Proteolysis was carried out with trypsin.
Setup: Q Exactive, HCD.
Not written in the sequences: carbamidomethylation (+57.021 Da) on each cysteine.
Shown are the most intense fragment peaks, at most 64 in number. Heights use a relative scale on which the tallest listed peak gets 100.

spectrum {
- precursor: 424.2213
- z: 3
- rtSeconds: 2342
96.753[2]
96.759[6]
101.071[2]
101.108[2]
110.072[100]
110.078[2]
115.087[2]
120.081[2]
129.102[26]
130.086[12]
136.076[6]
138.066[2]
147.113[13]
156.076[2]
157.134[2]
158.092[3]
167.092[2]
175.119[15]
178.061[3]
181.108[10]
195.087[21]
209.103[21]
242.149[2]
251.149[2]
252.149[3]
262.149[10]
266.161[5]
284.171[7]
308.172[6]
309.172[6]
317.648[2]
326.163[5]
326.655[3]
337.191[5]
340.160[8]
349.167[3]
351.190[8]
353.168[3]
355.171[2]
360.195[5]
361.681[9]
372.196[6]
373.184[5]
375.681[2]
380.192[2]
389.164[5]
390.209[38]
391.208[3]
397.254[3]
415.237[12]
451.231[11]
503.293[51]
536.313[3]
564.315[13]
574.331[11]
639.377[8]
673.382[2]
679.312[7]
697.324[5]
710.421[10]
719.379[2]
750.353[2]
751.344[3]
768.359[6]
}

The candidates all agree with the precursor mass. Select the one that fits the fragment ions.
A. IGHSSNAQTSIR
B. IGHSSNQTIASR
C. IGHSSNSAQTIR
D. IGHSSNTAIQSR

(D)

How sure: 0.99
Fragment matches: 101.071 [imm Q]; 110.072 [imm H]; 158.092 [y1-NH3+]; 167.092 [internal GH-CO]; 175.119 [y1+]; 195.087 [internal GH]; 242.149 [internal IQ]; 252.149 [y4++]; 262.149 [y2+]; 308.172 [b3+]; 340.160 [b7-H2O++]; 349.167 [b7++]; 372.196 [y3-H2O+]; 373.184 [y3-NH3+]; 375.681 [b8-H2O++]; 390.209 [y3+]; 503.293 [y4+]; 574.331 [y5+]; 679.312 [b7-H2O+]; 697.324 [b7+]; 750.353 [b8-H2O+]; 768.359 [b8+]